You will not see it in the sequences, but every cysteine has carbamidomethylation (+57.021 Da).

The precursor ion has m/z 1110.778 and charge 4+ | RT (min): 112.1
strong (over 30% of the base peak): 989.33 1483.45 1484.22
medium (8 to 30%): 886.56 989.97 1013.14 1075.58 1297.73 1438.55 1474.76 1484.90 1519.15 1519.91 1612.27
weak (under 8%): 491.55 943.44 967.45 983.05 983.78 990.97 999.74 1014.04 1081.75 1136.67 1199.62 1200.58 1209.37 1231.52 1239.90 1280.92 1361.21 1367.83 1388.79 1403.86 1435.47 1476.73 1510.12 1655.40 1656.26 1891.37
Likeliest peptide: TGQEALSQTTISWAPFQDTSEYIISCHPVGTDEEPLQFR selected as M+1
Reliability: 0.50
Other possibilities: TGQEALSQTTISWAPFQDTSEYIISCHPVGTDEEPLQ[Deamidated]FR, 0.30
Neutral mass: 4439.083 Da (M+1 peak)
Peak annotations for the leading candidate: {"y15^2": 886.56, "y25^3": 989.33, "y17^2": 999.74, "y26^3": 1013.14, "b20^2": 1075.58, "y19-H2O^2": 1136.67, "b12-H2O": 1199.62, "y21^2": 1239.90, "y33^3": 1280.92, "y23^2": 1361.21, "b13": 1403.86, "b14": 1474.76, "y25^2": 1483.45, "y26^2": 1519.15, "y28^2": 1655.40}

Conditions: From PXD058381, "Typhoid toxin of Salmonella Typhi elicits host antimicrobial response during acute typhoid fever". Organism of origin: Homo sapiens. Plasma immunodepleted of 14 abundant proteins (MARS-14), acetone precipitated, S-Trap trypsin digestion; nanoLC (125 min gradient, C18) on Orbitrap Elite, label-free quantification with MaxQuant. Proteins were cut into peptides with trypsin. Fragmentation by CID; spectra measured on LTQ Orbitrap Elite. Fragment masses are of low resolution, good to about 0.5 m/z.